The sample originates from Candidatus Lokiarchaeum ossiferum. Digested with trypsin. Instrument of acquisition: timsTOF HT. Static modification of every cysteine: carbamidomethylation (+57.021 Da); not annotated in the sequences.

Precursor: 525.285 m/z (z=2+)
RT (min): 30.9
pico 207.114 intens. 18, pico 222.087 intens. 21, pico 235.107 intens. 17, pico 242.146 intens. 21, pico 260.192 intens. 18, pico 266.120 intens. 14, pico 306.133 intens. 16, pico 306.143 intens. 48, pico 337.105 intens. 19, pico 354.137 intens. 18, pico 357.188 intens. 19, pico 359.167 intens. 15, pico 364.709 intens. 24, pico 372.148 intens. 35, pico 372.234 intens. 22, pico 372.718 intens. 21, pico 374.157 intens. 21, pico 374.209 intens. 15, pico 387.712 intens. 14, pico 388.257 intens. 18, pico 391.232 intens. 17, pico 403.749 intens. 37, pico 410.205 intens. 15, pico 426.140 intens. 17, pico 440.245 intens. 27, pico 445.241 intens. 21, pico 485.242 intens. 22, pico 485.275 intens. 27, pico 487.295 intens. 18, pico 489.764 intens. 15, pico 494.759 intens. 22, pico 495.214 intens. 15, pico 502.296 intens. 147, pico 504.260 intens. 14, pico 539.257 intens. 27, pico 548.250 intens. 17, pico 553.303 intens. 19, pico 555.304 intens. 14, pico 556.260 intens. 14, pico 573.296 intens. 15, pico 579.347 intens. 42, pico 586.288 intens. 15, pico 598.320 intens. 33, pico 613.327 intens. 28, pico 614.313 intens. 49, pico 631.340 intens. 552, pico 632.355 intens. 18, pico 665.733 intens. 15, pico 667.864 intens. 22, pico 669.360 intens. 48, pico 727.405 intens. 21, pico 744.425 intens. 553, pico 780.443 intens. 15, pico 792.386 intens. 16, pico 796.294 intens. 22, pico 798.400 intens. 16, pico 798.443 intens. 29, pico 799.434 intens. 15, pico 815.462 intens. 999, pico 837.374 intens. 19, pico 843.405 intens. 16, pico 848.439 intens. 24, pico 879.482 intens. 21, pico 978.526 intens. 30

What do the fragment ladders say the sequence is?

Neutral mass 1048.555 Da (precursor m/z 525.285, 2+).

The y-ion series, read from the C-terminus, with a start of 19.018 (water plus a proton):
y2 260.192: +241.174 = a gap that may be K + L/I (this step gives no order)
y3 388.257: +128.065 = Q
y4 502.296: +114.039 = N
y5 631.340: +129.044 = E
y6 744.425: +113.085 = L/I
y7 815.462: +71.037 = A
y8 978.526: +163.064 = Y
Whole peptide (MH+) minus the last y ion: 71.04 = A

b series (read from the N-terminus; start 1.007, a proton):
b2 235.107: +234.100 = a gap that may be A + Y, or F + S, or H + P (this step gives no order)
b3 306.143: +71.036 = A

These singly charged ions give only part of the sequence: AYALENQ[gap 241.174]. L = Leu or Ile.

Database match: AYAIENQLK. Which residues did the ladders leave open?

LK accounts for the 241.174 gap (calc. 241.179).
Peptide mass: 1048.555 Da (calculated).

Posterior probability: 0.99
Peak assignments: a2 = 207.114 | b2 = 235.107 | y2 = 260.192 | b3 = 306.143 | int. ENQ-H2O = 354.137 | int. ENQ = 372.148 | y6++ = 372.718 | y3 = 388.257 | y4-NH3 = 485.275 | y8++ = 489.764 | y4 = 502.296 | y5-H2O = 613.327 | y5-NH3 = 614.313 | y5 = 631.340 | y6-NH3 = 727.405 | y6 = 744.425 | y7-NH3 = 798.443 | y7 = 815.462 | y8 = 978.526